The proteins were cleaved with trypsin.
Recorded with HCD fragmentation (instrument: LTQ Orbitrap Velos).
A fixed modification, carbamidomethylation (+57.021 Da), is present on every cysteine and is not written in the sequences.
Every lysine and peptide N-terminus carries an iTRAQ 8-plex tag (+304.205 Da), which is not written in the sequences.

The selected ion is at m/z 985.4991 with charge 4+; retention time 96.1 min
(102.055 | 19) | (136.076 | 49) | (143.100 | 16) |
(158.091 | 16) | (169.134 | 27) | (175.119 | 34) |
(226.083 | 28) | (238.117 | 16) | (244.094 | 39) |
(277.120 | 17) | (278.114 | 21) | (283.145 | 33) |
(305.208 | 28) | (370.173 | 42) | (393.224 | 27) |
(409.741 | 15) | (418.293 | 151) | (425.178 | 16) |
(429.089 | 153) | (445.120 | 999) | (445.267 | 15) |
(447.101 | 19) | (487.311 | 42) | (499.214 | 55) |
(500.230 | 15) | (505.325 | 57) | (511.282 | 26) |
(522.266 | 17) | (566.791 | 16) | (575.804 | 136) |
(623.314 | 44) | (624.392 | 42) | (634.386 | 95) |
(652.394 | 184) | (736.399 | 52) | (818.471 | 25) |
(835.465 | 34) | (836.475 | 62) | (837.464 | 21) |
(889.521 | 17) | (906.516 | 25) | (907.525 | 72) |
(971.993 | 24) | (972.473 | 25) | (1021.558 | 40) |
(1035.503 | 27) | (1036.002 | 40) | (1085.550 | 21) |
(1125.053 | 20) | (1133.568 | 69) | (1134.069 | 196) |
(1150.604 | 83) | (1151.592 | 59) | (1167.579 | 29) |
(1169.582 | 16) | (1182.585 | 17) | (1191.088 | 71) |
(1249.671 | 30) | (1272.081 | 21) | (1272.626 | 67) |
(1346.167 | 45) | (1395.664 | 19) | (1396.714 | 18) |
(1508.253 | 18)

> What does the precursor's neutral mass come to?
Evaluating 4 × (m/z − 1.00728) gives 3937.967 Da.

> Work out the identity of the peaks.
mz,ion
175.119,y1 +R
393.224,y3 +FA
522.266,y4 +E
623.314,y5 +T
736.399,y6 +I
835.465,y7 +V
906.516,y8 +A
1167.579,y10 +TC
1035.503,y17 2+
1133.568,y19 2+ +PV
418.293,b1 +I
505.325,b2 +S
652.394,b3 +F
836.475,b5 +PS
907.525,b6 +A
1021.558,b7 +N
1150.604,b8 +E
1249.671,b9 +V
1396.714,b10 +F
1272.626,b19 2+
158.091,y1-NH3
1125.053,y19-NH3 2+
487.311,b2-H2O
634.386,b3-H2O
818.471,b5-H2O
889.521,b6-H2O
1508.253,b23-H2O 2+
624.392,a3
226.083,NE-H2O internal
244.094,NE internal
277.120,EF internal
278.114,YN internal
370.173,PSAN internal
425.178,FYN internal
499.214,PSANE internal
102.055,Imm-E
136.076,Imm-Y
305.208,whole tag
837.464,b5 isotope
1036.002,y17 2+ isotope
1151.592,b8 isotope

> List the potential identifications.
{"ISFPSANEVFYNPVQEFNRDLTCAVITEFAR": "99%"}

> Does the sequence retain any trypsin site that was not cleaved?
Missed after R19; count 1.

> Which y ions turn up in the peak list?
y1, y3, y4, y5, y6, y7, y8, y10, y17 and y19.